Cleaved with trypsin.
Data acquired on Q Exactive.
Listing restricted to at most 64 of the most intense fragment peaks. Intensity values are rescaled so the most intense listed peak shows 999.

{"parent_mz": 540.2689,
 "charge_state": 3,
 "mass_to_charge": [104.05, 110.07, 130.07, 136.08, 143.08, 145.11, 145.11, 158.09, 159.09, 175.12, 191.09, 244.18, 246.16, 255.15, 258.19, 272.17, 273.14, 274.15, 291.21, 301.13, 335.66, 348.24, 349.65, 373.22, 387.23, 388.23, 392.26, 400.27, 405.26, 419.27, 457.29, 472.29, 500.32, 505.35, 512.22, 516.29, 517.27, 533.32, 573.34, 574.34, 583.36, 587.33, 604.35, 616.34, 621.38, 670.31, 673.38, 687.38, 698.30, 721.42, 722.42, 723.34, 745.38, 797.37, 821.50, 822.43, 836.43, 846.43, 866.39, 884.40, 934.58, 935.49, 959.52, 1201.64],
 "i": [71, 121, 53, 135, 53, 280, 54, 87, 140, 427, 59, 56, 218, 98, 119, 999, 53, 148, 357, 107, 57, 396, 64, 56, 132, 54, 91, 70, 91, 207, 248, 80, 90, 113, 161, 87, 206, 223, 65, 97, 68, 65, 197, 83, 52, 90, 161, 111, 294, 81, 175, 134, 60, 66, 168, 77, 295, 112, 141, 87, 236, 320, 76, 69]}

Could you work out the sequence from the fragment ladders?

The neutral mass is 1617.785 Da for the 3+ precursor at m/z 540.2689.

y ladder as read from the C-terminus, with water plus a proton (19.018) as the base:
y1 291.21: +272.19 = K(+144.10)
y2 348.24: +57.03 = G
y3 419.27: +71.03 = A
y4 533.32: +114.05 = N
y5 604.35: +71.03 = A
y7 822.43: +218.08 = possibly A + M(+15.99), or M + S
What is left from the last y ion to MH+: 796.36 = residues not identified by this step

b series from the N-terminal end, starting value H+ (1.007):
b2 301.13: +300.12 = possibly H + Y, or N + W
b? 512.22: +211.09 = possibly N + P
b? 698.30: +186.08 = W
b? 797.37: +99.07 = V
b? 884.40: +87.03 = S

b 884.40 plus y 604.35 differs from the neutral mass plus two protons by 131.05 = M

Putting the steps together: {300.12}{211.09}WVSMANAGK(itraq4). This is not a full sequence.

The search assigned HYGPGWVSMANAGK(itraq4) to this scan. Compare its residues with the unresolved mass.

Gap 300.12 -> HY (300.122)
Gap 211.09 -> GPG (211.096)
Calculated mass 1617.784 Da; observed 1617.785 Da.

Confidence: 99%
Annotated peaks: 104.05 (imm M) | 110.07 (imm H) | 136.08 (imm Y) | 145.11 (cleaved tag) | 159.09 (imm W) | 273.14 (a2) | 291.21 (y1) | 301.13 (b2) | 348.24 (y2) | 349.65 (b6(2+)) | 419.27 (y3) | 512.22 (b5) | 516.29 (y4-NH3) | 533.32 (y4) | 587.33 (y5-NH3) | 604.35 (y5) | 670.31 (a6) | 698.30 (b6) | 797.37 (b7) | 822.43 (y7) | 866.39 (b8-H2O) | 884.40 (b8)